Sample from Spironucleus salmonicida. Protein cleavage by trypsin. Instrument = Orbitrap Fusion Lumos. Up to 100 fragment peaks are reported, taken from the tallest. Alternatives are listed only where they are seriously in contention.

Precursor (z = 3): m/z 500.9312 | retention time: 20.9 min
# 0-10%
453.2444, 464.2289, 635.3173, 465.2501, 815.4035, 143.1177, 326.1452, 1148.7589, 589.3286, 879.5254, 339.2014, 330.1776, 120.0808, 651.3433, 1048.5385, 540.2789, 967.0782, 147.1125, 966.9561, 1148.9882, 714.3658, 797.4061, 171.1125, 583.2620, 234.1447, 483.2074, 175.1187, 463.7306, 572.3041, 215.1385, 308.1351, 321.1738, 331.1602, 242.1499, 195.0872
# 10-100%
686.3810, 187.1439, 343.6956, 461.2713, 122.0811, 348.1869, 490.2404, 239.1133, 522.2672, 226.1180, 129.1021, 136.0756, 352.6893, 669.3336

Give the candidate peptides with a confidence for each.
{"TLTHSFQPQINSK": 0.99}

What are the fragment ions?
y6 (686.3810); a2 (187.1439); y6++ (343.6956); y4 (461.2713); y3 (348.1869); int TH (239.1133); b5-H2O (522.2672); int QP (226.1180); y1-H2O (129.1021); b6-H2O (669.3336); b4 (453.2444); y11-NH3++ (635.3173); b7 (815.4035); int THS (326.1452); y5 (589.3286); int PQI (339.2014); y3-H2O (330.1776); imm F (120.0808); y9 (1048.5385); b5 (540.2789); y1 (147.1125); y2 (234.1447); y5-NH3 (572.3041); b2 (215.1385); int THS-H2O (308.1351); y3-NH3 (331.1602); int QI (242.1499)